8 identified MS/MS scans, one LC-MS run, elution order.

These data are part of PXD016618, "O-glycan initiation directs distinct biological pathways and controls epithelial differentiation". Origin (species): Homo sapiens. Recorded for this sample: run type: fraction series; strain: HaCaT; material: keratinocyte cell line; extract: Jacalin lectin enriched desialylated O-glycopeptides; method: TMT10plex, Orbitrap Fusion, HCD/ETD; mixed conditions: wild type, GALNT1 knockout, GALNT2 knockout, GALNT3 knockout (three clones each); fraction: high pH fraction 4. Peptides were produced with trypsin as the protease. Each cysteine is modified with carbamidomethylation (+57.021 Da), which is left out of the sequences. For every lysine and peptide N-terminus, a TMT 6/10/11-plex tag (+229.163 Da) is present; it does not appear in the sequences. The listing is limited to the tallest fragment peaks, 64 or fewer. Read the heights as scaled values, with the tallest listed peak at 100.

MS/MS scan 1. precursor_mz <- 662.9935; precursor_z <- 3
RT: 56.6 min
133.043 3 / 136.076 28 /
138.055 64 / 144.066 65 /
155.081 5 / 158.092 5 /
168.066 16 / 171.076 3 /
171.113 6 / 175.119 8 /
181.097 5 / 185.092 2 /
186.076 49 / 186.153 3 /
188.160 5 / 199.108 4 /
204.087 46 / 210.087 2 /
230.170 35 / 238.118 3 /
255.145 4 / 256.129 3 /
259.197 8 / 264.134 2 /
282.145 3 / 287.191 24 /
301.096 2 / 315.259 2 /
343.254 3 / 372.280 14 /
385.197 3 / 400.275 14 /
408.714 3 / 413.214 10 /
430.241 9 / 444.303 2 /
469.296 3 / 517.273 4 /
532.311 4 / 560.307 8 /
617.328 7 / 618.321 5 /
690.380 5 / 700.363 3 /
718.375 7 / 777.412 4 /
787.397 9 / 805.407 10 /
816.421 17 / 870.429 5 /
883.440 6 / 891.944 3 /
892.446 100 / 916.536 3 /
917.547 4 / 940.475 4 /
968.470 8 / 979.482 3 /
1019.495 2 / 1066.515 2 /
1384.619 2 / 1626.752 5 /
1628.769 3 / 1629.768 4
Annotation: 175.119 is y1, 430.241 is y4, 517.273 is y5, 618.321 is y6, 816.421 is y8, 408.714 is y8++, 979.482 is y9, 1066.515 is y10, 1384.619 is y13, 287.191 is b1, 400.275 is b2, 560.307 is b3, 617.328 is b4, 718.375 is b5, 805.407 is b6, 968.470 is b7, 158.092 is y1-NH3, 413.214 is y4-NH3, 700.363 is b5-H2O, 787.397 is b6-H2O, 259.197 is a1, 372.280 is a2, 532.311 is a3, 690.380 is a5, 777.412 is a6, 940.475 is a7, 138.055 is HexNAc fragment oxonium, 144.066 is HexNAc fragment oxonium, 168.066 is HexNAc-2H2O oxonium, 186.076 is HexNAc-H2O oxonium, 204.087 is HexNAc oxonium, 892.446 is Y0++, 155.081 is int PG, 171.113 is int PT-CO, 181.097 is int PT-H2O, 185.092 is int SP, 199.108 is int PT, 238.118 is int PGT-H2O, 256.129 is int PGT, 133.043 is immonium C(cam), 136.076 is immonium Y, 230.170 is whole tag
Best candidate: GICGTSYPTTSPGTR, carrying O-linked sugar of composition HexNAc1 (+203.079 Da) at an undetermined site
Conf.: 90%

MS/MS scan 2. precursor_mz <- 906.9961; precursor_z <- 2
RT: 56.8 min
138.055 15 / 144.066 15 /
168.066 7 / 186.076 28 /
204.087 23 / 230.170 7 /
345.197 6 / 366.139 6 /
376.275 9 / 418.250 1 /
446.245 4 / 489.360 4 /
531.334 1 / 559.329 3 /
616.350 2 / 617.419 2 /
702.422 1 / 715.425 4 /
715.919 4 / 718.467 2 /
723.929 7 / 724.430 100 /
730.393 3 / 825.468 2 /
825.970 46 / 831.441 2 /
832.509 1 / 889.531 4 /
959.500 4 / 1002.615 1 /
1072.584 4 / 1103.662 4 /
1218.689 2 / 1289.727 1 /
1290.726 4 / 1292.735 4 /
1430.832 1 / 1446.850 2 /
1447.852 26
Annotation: 376.275 is y1, 489.360 is y2, 617.419 is y3, 718.467 is y4, 832.509 is y5, 889.531 is y6, 1002.615 is y7, 1103.662 is y8, 345.197 is b1, 446.245 is b2, 559.329 is b3, 616.350 is b4, 730.393 is b5, 831.441 is b6, 959.500 is b7, 1072.584 is b8, 418.250 is a2, 531.334 is a3, 138.055 is HexNAc fragment oxonium, 144.066 is HexNAc fragment oxonium, 168.066 is HexNAc-2H2O oxonium, 186.076 is HexNAc-H2O oxonium, 204.087 is HexNAc oxonium, 366.139 is HexHexNAc oxonium, 724.430 is Y0++, 825.970 is Y1++, 1447.852 is Y0, 230.170 is whole tag
Best candidate: DTLGNTQIK with O-linked sugar of composition HexNAc1Hex1 (+365.132 Da) (unlocalised)
Conf.: 90%

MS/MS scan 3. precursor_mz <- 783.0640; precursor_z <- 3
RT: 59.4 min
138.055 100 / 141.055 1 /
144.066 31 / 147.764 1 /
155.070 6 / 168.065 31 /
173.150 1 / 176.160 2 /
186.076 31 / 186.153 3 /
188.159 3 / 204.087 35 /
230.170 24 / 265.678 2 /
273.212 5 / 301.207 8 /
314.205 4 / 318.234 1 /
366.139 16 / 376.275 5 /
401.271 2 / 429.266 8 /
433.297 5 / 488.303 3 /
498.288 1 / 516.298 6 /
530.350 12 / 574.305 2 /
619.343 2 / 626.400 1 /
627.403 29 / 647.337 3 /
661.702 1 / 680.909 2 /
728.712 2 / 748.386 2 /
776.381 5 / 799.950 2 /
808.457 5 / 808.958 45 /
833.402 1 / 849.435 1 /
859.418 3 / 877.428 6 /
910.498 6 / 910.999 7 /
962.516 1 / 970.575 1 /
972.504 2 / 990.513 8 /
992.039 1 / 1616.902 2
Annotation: 376.275 is y1, 433.297 is y2, 530.350 is y3, 265.678 is y3++, 627.403 is y4, 314.205 is y4++, 970.575 is y7, 301.207 is b1, 429.266 is b2, 516.298 is b3, 647.337 is b4, 776.381 is b5, 877.428 is b6, 990.513 is b7, 498.288 is b3-H2O, 859.418 is b6-H2O, 972.504 is b7-H2O, 273.212 is a1, 401.271 is a2, 488.303 is a3, 619.343 is a4, 748.386 is a5, 849.435 is a6, 962.516 is a7, 138.055 is HexNAc fragment oxonium, 144.066 is HexNAc fragment oxonium, 168.065 is HexNAc-2H2O oxonium, 186.076 is HexNAc-H2O oxonium, 204.087 is HexNAc oxonium, 366.139 is HexHexNAc oxonium, 808.958 is Y0++, 910.498 is Y1++, 1616.902 is Y0, 230.170 is whole tag, 910.999 is Y1++ M+1
Best candidate: AQSMETLPPGK plus O-linked sugar of composition HexNAc2Hex2 (+730.264 Da), site not determined
Conf.: 90%

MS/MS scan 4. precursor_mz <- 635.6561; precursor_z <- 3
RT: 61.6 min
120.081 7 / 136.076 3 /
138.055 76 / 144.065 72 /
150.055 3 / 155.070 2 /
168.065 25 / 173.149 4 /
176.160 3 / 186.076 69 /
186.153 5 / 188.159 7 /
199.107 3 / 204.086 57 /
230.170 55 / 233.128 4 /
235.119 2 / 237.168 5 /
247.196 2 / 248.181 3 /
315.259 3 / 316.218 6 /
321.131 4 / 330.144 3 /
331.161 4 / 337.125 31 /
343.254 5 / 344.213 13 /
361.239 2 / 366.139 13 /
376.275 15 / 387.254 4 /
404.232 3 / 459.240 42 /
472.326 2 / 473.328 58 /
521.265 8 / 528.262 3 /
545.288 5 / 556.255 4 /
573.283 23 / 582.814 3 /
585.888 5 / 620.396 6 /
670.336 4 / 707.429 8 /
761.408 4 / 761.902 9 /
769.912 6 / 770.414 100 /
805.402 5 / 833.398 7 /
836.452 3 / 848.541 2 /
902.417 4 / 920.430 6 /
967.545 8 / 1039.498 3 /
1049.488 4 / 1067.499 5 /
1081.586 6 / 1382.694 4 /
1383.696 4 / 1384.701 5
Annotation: 376.275 is y1, 473.328 is y2, 237.168 is y2++, 620.396 is y3, 707.429 is y4, 967.545 is y6, 1081.586 is y7, 344.213 is b1, 459.240 is b2, 573.283 is b3, 670.336 is b4, 833.398 is b5, 920.430 is b6, 1067.499 is b7, 556.255 is b3-NH3, 902.417 is b6-H2O, 1049.488 is b7-H2O, 316.218 is a1, 545.288 is a3, 805.402 is a5, 1039.498 is a7, 138.055 is HexNAc fragment oxonium, 144.065 is HexNAc fragment oxonium, 168.065 is HexNAc-2H2O oxonium, 186.076 is HexNAc-H2O oxonium, 204.086 is HexNAc oxonium, 366.139 is HexHexNAc oxonium, 770.414 is Y0++, 120.081 is immonium F, 136.076 is immonium Y, 230.170 is whole tag
Best candidate: NDNPYS[+365.1322]FPK
Conf.: 90%

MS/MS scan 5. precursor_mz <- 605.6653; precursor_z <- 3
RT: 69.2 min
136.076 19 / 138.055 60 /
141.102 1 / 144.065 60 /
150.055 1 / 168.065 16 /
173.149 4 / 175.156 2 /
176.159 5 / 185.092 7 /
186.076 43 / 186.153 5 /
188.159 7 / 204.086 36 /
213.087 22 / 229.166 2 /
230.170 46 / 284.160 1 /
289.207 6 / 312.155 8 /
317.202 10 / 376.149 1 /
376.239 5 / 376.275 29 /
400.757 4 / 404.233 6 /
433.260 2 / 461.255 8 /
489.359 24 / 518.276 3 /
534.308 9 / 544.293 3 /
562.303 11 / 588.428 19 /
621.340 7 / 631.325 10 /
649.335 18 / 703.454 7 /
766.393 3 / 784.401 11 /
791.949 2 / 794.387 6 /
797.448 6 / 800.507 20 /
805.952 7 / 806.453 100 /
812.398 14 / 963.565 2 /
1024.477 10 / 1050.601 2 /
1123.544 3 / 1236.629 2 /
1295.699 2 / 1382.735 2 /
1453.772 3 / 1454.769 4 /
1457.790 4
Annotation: 376.275 is y1, 489.359 is y2, 588.428 is y3, 703.454 is y4, 800.507 is y5, 400.757 is y5++, 963.565 is y6, 1050.601 is y7, 1295.699 is y10, 317.202 is b1, 404.233 is b2, 461.255 is b3, 562.303 is b4, 649.335 is b5, 812.398 is b6, 1024.477 is b8, 1123.544 is b9, 1236.629 is b10, 544.293 is b4-H2O, 631.325 is b5-H2O, 794.387 is b6-H2O, 289.207 is a1, 376.239 is a2, 433.260 is a3, 534.308 is a4, 621.340 is a5, 784.401 is a6, 138.055 is HexNAc fragment oxonium, 144.065 is HexNAc fragment oxonium, 168.065 is HexNAc-2H2O oxonium, 186.076 is HexNAc-H2O oxonium, 204.086 is HexNAc oxonium, 806.453 is Y0++, 185.092 is int PD-CO, 213.087 is int PD, 312.155 is int PDV, 376.149 is int YPD, 136.076 is immonium Y, 230.170 is whole tag
Best candidate: SSGTSYPDVLK plus O-linked sugar of composition HexNAc1 (+203.079 Da), site not determined
Conf.: 90%

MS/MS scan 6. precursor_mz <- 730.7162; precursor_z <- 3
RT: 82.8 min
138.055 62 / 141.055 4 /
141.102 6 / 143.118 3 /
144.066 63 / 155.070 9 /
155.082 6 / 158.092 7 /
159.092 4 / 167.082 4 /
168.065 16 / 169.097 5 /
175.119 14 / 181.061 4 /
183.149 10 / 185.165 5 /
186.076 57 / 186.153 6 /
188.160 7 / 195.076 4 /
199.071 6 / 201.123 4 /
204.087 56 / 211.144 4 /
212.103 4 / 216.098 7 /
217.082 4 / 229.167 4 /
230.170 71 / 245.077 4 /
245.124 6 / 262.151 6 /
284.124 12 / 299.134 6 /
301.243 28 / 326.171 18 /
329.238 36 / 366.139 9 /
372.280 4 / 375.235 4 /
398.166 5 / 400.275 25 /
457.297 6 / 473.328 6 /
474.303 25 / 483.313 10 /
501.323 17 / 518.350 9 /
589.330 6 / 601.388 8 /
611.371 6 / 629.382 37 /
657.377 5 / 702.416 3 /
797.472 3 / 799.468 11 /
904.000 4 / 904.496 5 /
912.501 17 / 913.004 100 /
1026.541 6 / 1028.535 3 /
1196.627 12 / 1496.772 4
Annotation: 175.119 is y1, 262.151 is y2, 375.235 is y3, 474.303 is y4, 589.330 is y5, 702.416 is y6, 799.468 is y7, 1028.535 is y9, 1196.627 is y11, 1496.772 is y14, 329.238 is b1, 400.275 is b2, 501.323 is b3, 629.382 is b4, 797.472 is b6, 912.501 is b7, 1026.541 is b8, 158.092 is y1-NH3, 245.124 is y2-NH3, 483.313 is b3-H2O, 611.371 is b4-H2O, 301.243 is a1, 372.280 is a2, 473.328 is a3, 601.388 is a4, 138.055 is HexNAc fragment oxonium, 144.066 is HexNAc fragment oxonium, 168.065 is HexNAc-2H2O oxonium, 186.076 is HexNAc-H2O oxonium, 204.087 is HexNAc oxonium, 366.139 is HexHexNAc oxonium, 913.004 is Y0++, 141.102 is int PA-CO, 169.097 is int PA, 183.149 is int PL-CO, 201.123 is int LS, 211.144 is int PL, 212.103 is int NP, 284.124 is int PAD, 326.171 is int PLD, 398.166 is int PADN, 230.170 is whole tag
Best candidate: VATQPADNPLDVLSR + O-linked sugar of composition HexNAc1Hex1 (+365.132 Da) (site open)
Conf.: 90%

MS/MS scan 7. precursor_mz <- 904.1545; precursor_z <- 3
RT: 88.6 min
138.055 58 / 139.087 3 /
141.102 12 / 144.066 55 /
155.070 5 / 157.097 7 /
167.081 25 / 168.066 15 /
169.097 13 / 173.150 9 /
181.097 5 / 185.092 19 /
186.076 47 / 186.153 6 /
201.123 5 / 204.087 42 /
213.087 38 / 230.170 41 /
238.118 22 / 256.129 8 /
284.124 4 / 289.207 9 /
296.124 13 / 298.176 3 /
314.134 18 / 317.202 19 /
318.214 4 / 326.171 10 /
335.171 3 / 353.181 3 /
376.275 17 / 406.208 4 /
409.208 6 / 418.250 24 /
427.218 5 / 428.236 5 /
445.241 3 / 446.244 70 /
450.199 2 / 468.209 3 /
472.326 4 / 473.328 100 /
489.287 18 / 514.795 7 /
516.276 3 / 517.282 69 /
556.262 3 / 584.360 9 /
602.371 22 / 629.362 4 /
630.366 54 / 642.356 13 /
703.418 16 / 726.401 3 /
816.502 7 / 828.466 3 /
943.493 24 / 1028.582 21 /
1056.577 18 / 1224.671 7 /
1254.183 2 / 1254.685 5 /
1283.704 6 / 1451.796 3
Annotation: 376.275 is y1, 473.328 is y2, 602.371 is y3, 703.418 is y4, 816.502 is y5, 1028.582 is y7, 514.795 is y7++, 1283.704 is y10, 642.356 is y10++, 1451.796 is y12, 726.401 is y12++, 317.202 is b1, 446.244 is b2, 517.282 is b3, 630.366 is b4, 828.466 is b6, 943.493 is b7, 1056.577 is b8, 1224.671 is b10, 584.360 is y3-H2O, 428.236 is b2-H2O, 289.207 is a1, 418.250 is a2, 489.287 is a3, 138.055 is HexNAc fragment oxonium, 144.066 is HexNAc fragment oxonium, 168.066 is HexNAc-2H2O oxonium, 186.076 is HexNAc-H2O oxonium, 204.087 is HexNAc oxonium, 1254.183 is Y0++, 141.102 is int PA-CO, 157.097 is int PS-CO, 167.081 is int PS-H2O, 169.097 is int PA, 185.092 is int PS, 213.087 is int PD, 238.118 is int APS-H2O, 256.129 is int APS, 284.124 is int APD, 296.124 is int PTD-H2O, 314.134 is int PTD, 326.171 is int DLP, 353.181 is int PAPS, 427.218 is int LPTD, 468.209 is int PSAPD, 556.262 is int PDLTE, 230.170 is whole tag, 1254.685 is Y0++ M+1
Best candidate: SEALPTDLPAPSAPDLTEPK + O-linked sugar of composition HexNAc1 (+203.079 Da) (site open)
Conf.: 90%

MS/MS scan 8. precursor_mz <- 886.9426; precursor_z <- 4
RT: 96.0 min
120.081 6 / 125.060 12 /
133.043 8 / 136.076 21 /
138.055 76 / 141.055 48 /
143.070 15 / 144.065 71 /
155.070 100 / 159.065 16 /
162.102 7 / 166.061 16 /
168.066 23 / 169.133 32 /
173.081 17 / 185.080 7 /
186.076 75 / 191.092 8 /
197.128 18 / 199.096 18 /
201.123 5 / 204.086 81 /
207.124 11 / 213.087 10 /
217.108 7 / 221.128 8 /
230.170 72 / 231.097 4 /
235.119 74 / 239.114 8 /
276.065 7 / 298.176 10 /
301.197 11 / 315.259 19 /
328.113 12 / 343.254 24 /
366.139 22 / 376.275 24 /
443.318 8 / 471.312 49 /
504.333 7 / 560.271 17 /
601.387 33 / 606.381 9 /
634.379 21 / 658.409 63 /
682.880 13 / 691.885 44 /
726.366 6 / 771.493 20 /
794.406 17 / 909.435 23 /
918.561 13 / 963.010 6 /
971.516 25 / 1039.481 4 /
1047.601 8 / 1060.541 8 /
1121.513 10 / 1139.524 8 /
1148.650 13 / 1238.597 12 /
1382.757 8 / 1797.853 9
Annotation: 376.275 is y1, 504.333 is y2, 601.387 is y3, 301.197 is y3++, 658.409 is y4, 771.493 is y5, 918.561 is y6, 1047.601 is y7, 1148.650 is y8, 1382.757 is y10, 691.885 is y10++, 971.516 is y15++, 343.254 is b1, 471.312 is b2, 634.379 is b3, 794.406 is b4, 909.435 is b5, 1139.524 is b7, 1238.597 is b8, 1797.853 is b13, 682.880 is y10-H2O++, 963.010 is y15-NH3++, 1121.513 is b7-H2O, 315.259 is a1, 443.318 is a2, 606.381 is a3, 138.055 is HexNAc fragment oxonium, 144.065 is HexNAc fragment oxonium, 168.066 is HexNAc-2H2O oxonium, 186.076 is HexNAc-H2O oxonium, 204.086 is HexNAc oxonium, 366.139 is HexHexNAc oxonium, 1060.541 is Y0+++, 169.133 is int VP-CO, 197.128 is int VP, 201.123 is int TV, 207.124 is int PH-CO, 213.087 is int DP, 231.097 is int ET, 235.119 is int PH, 239.114 is int HT, 276.065 is int CD, 298.176 is int TVP, 560.271 is int PVTFD, 120.081 is immonium F, 133.043 is immonium C(cam), 136.076 is immonium Y, 230.170 is whole tag
Best candidate: LQYCDETVPVTFDPHTEFLGPQK + O-linked sugar of composition HexNAc1Hex1 (+365.132 Da) (site open)
Conf.: 90%